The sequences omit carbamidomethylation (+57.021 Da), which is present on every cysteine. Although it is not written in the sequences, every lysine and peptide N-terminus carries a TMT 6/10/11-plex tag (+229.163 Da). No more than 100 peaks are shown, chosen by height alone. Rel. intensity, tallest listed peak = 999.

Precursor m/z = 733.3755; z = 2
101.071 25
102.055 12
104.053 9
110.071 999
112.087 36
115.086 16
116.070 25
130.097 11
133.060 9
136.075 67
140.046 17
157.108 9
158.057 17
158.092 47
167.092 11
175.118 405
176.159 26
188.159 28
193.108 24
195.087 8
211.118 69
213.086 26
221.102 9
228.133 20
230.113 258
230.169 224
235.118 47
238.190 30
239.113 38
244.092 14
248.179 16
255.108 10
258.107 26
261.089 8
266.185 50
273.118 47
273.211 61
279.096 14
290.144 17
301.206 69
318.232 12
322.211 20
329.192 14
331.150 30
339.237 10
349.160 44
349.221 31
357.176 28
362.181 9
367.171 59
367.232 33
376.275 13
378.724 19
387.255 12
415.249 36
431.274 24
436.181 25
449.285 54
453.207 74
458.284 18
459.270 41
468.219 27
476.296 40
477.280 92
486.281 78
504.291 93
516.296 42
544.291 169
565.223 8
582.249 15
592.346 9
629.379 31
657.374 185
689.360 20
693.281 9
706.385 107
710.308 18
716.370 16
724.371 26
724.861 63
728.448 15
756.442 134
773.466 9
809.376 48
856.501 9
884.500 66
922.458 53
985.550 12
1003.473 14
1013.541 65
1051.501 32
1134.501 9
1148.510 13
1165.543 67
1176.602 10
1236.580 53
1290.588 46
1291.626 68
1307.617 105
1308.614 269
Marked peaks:
- imm Q, 101.071
- imm E, 102.055
- imm R-17, 112.087
- imm Y, 136.075
- y1-18, 157.108
- y1-17, 158.092
- y1, 175.118
- cleaved tag, 230.169
- y2-17, 273.118
- a1, 273.211
- y2, 290.144
- b1, 301.206
- int(NEI), 357.176
- a2, 387.255
- b2, 415.249
- y3-17, 436.181
- y3, 453.207
- a3, 516.296
- b3, 544.291
- y4-17, 565.223
- y4, 582.249
- a4, 629.379
- b4, 657.374
- y5-17, 693.281
- y5, 710.308
- prec-18^2, 724.371
- prec-17^2, 724.861
- a5, 728.448
- b5, 756.442
- y6, 809.376
- a6, 856.501
- b6, 884.500
- y7, 922.458
- a7, 985.550
- b7, 1013.541
- y8, 1051.501
- y9-17, 1148.510
- y9, 1165.543
- b8, 1176.602
- b9, 1291.626
Call: ANEIVQEYDR, 0.99
Share of listed intensity explained: 42%; Bond coverage: 9 of 9; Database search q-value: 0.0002; Protein: Pre-mRNA-processing factor 17 (NEMVEDRAFT_v1g187918, A7SBR1); Organism: Nematostella vectensis; Stretches of unproven order: none

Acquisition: Biological source: Nematostella vectensis. Sample conditions: material: decellularized mesoglea (extracellular matrix). Enzyme used for proteolysis: trypsin. Source instrument: Q Exactive.